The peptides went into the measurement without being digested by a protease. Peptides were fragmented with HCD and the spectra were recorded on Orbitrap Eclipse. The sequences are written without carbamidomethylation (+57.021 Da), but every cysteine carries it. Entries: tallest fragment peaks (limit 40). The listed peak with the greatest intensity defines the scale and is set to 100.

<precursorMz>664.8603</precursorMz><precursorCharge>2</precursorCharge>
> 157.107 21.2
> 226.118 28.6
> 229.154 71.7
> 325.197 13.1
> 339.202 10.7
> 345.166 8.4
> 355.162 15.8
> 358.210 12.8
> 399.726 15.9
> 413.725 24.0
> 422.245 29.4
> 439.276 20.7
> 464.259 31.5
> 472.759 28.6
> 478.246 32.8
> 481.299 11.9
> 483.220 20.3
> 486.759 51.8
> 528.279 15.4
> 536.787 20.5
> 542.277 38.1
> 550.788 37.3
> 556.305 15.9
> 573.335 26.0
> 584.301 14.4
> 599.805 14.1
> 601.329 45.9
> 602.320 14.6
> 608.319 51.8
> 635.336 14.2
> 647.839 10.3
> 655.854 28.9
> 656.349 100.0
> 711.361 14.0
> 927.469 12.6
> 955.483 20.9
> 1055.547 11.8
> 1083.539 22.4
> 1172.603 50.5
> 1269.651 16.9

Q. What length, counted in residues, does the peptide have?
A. 11 residues.

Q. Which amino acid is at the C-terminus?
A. Leucine or isoleucine (L/I).

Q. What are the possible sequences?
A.
1. RPARHPQEQPL (99%)

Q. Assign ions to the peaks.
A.
ion	m/z
y2	229.154
y6	711.361
y10	1172.603
b3	325.197
b4	481.299
b6^2	358.210
b7^2	422.245
b8^2	486.759
b9^2	550.788
y3-H2O	339.202
b5-NH3	601.329
b7-NH3^2	413.725
b8-NH3	955.483
b8-NH3^2	478.246
b9-NH3	1083.539
b9-NH3^2	542.277
prec-H2O^2	655.854
prec-NH3^2	656.349
internal PQ	226.118
internal PQE	355.162
internal PQEQ	483.220